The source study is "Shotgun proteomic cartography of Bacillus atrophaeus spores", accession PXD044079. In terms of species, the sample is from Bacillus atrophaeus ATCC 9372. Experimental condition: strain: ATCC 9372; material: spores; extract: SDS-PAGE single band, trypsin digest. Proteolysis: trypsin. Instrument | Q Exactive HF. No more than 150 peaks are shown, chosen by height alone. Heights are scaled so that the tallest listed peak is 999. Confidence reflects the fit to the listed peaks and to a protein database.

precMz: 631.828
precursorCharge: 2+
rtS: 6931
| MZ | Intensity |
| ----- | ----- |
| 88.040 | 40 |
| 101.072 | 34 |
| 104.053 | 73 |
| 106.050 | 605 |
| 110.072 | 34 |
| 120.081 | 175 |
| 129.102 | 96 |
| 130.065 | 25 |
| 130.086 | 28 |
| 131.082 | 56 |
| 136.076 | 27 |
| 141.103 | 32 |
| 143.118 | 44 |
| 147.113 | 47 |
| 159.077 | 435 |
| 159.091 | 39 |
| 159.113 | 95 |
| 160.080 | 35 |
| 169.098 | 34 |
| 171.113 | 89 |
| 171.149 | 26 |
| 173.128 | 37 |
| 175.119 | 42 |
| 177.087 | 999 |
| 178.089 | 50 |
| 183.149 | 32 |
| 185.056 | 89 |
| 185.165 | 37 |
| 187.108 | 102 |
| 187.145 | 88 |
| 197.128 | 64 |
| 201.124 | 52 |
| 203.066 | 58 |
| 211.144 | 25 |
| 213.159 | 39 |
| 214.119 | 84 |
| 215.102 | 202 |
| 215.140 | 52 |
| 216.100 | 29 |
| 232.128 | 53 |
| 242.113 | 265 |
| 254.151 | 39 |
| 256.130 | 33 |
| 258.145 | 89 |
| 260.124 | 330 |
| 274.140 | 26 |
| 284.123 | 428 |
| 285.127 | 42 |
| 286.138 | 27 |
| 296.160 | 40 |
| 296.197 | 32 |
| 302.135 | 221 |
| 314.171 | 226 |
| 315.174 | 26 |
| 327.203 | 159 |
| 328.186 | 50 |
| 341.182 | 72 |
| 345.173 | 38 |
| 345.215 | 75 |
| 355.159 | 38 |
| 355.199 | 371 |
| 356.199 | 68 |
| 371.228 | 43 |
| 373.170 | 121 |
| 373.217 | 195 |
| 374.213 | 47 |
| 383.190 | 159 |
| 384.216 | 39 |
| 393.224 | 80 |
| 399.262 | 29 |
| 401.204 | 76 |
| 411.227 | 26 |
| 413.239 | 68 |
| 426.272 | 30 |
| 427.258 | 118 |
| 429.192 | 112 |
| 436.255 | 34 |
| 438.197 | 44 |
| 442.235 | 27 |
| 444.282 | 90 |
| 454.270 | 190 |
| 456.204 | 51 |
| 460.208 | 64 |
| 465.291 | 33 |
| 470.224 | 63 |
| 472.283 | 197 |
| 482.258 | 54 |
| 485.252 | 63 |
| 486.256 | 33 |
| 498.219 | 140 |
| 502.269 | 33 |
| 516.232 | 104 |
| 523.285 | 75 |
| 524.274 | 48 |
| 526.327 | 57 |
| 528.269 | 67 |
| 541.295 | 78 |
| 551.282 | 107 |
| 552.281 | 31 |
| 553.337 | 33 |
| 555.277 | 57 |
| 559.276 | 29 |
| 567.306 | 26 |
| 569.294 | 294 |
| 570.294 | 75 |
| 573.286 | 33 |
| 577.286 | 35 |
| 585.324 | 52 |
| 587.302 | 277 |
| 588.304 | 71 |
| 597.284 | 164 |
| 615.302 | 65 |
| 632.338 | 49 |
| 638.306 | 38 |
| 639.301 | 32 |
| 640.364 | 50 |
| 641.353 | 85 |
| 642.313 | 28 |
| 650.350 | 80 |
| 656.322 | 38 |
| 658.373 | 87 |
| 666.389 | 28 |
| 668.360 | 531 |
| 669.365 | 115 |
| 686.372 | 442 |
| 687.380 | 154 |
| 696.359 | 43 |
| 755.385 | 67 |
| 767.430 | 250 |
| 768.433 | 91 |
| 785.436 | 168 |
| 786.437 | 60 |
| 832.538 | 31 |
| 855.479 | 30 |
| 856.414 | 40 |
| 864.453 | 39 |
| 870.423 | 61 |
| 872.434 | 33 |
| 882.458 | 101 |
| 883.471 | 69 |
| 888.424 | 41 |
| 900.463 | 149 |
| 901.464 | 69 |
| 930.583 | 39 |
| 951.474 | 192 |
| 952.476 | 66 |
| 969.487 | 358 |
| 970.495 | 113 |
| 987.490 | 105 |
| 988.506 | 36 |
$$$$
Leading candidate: TGTIVDVVDSVAS, 0.99
Monoisotopic mass: 1261.6402 Da | Matched intensity: 67% | Bonds covered: 10 of 12 | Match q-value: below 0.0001 | Organism: Bacillus atrophaeus
Matched peaks: y1 106.05, y2 177.09, y6 577.29, b2 159.08, b3 260.12, b5 472.28, b6 587.30, b7 686.37, b8 785.44, b9 900.46, b10 987.49, y1-H2O 88.04, y3-H2O 258.15, y4-H2O 345.17, y5-H2O 460.21, y6-H2O 559.28, y9-H2O 872.43, b3-H2O 242.11, b4-H2O 355.20, b5-H2O 454.27, b6-H2O 569.29, b7-H2O 668.36, b8-H2O 767.43, b9-H2O 882.46, b10-H2O 969.49, a2 131.08, a3 232.13, a5 444.28, a7 658.37, int. VA-CO 143.12, int. SV-CO 159.11, int. SV-H2O 169.10, int. VA 171.11, int. DS-H2O 185.06, int. IV-CO 185.17, int. SV 187.11, int. TI-CO 187.15, int. TI-H2O 197.13, int. DS 203.07, int. IV 213.16, int. VD 215.10, int. TI 215.14, int. VDS-H2O 284.12, int. VDS 302.14, int. VDV 314.17, int. IVD 328.19, int. GTIV 371.23, int. DSVA 373.17, int. VVDS 401.20, int. VDVV 413.24, int. IVDV 427.26, b2 13C 160.08, y2 13C 178.09, int. VDS-H2O 13C 285.13, int. VDV 13C 315.17, b4-H2O 13C 356.20, b6-H2O 13C 570.29, b6 13C 588.30, b7-H2O 13C 669.37, b7 13C 687.38, b8-H2O 13C 768.43, b8 13C 786.44, b9 13C 901.46, b10-H2O 13C 970.50